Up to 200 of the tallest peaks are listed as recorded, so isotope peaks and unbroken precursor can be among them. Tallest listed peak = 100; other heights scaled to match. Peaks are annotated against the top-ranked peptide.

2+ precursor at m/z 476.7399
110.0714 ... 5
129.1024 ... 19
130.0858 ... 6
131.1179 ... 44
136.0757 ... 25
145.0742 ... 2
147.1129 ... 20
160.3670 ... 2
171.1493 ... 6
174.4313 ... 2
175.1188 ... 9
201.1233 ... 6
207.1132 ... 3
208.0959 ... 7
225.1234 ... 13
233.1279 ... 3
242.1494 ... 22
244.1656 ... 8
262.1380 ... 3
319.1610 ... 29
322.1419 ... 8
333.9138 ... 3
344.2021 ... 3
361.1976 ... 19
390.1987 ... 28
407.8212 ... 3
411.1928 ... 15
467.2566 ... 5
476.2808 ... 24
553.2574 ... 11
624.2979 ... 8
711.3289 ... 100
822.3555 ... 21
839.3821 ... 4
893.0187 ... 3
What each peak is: y1-H2O = 129.1024, y1-NH3 = 130.0858, imm Y = 136.0757, y1 = 147.1129, b2-NH3 = 225.1234, b2 = 242.1494, y2 = 262.1380, y3 = 319.1610, SAY internal = 322.1419, y4 = 390.1987, y8-H2O(2+) = 411.1928, y5 = 553.2574, y6 = 624.2979, y7 = 711.3289, y8-NH3 = 822.3555, y8 = 839.3821
First choice: LQSAYAGDK [0.99]
Precursor error: -1.0 ppm
Protein match: Spectrin beta chain (sptbn1, A0AB13A3L2)
Residues: 1790-1798
Organism: Danio rerio
Neutral mass: 951.465 Da
Order not fixed by the main ion series: none

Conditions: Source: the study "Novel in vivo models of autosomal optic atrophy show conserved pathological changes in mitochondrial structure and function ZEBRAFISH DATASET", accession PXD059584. The sample material stems from Danio rerio. 25 larval heads lysed in LYSE buffer with beads and sonication; iST kit (PreOmics) digestion; C18 nano-LC (Ultimate 3000 RSLCnano) on Q Exactive, HCD; MaxQuant label-free quantification. Experimental condition: material: larval heads. Protease: trypsin. MS instrument: Q Exactive. Multiply charged fragments may be listed at their singly charged m/z, since the data were charge-deconvoluted.